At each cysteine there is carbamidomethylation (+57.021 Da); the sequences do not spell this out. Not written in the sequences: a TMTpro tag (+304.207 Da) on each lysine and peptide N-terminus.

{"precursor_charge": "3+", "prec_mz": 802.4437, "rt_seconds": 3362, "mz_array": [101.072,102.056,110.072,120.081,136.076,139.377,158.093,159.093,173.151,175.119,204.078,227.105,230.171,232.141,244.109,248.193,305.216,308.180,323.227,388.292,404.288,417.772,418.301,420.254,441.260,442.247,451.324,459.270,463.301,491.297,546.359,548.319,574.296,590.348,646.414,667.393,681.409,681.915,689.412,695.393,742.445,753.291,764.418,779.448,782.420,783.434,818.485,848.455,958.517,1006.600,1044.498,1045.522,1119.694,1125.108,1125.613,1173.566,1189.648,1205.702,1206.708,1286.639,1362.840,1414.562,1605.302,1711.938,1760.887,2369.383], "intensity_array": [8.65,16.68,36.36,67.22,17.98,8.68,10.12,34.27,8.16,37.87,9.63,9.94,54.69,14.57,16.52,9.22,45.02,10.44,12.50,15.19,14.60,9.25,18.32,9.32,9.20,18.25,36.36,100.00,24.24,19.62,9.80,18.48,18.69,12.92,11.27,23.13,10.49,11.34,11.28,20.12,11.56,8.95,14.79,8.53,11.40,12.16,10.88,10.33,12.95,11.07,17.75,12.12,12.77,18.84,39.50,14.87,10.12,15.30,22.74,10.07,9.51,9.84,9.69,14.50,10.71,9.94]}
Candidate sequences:
  WGFSFDEILKDQVGR [0.99]
Elemental formula: C99[13C]14H171N23[15N]4O30; Error: +2.3 ppm; Bonds covered: 12 of 14; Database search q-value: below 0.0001; From protein: Regulator of G-protein signaling 6 (Rgs6, Q9Z2H2); Residues: 333-347; Taxon: Mus musculus
Identified fragments:
mz,ion
101.07,imm. Q
102.06,imm. E
120.08,imm. F
158.09,y1-NH3
159.09,imm. W
175.12,y1
232.14,y2
305.22,intact tag
441.26,y4-H2O
442.25,y4-NH3
459.27,y4
463.30,a1
491.30,b1
548.32,b2
574.30,y5
667.39,a3
681.41,y9 2+
681.92,y9 2+ M+1
695.39,b3
764.42,b4-H2O
782.42,b4
1006.60,y6
1044.50,b6
1119.69,y7
1173.57,b7
1286.64,b8

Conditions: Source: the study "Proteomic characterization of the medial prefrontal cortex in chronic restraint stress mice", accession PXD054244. The sample originates from Mus musculus. Conditions of this sample: material: medial prefrontal cortex. Protease: trypsin. Recorded on Orbitrap Fusion Lumos.